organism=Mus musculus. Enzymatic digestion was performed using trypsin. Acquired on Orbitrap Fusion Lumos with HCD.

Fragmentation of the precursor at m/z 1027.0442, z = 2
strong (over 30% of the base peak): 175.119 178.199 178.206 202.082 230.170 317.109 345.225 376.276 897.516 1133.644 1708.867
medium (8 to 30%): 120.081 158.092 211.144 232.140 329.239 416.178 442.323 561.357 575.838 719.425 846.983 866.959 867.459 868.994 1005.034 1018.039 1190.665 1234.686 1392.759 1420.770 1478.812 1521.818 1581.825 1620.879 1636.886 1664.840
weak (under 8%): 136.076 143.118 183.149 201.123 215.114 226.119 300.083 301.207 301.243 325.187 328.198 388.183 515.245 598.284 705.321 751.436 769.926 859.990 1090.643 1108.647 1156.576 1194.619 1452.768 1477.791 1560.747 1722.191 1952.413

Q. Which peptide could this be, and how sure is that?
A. NSDVVTWTPRPGAVLDLGR
P(correct): 99%
Close rivals: nothing close

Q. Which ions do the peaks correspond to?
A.
| m/z | ion |
|---|---|
| 158.092 | y1-NH3 |
| 175.119 | y1 |
| 201.123 | internal VT |
| 202.082 | b2 |
| 215.114 | y2-NH3 |
| 226.119 | internal PGA |
| 232.140 | y2 |
| 300.083 | b3-NH3 |
| 317.109 | b3 |
| 325.187 | internal PGAV |
| 328.198 | y3-NH3 |
| 345.225 | y3 |
| 388.183 | a4 |
| 416.178 | b4 |
| 515.245 | b5 |
| 575.838 | y11^2 |
| 598.284 | b6-H2O |
| 769.926 | y14^2 |
| 859.990 | y16-H2O^2 |
| 868.994 | y16^2 |
| 897.516 | y9 |
| 1018.039 | p-H2O^2 |
| 1133.644 | y11-NH3 |
| 1156.576 | b10 |
| 1234.686 | y12-NH3 |
| 1420.770 | y13-NH3 |
| 1521.818 | y14-NH3 |
| 1620.879 | y15-NH3 |
| 1708.867 | b16 |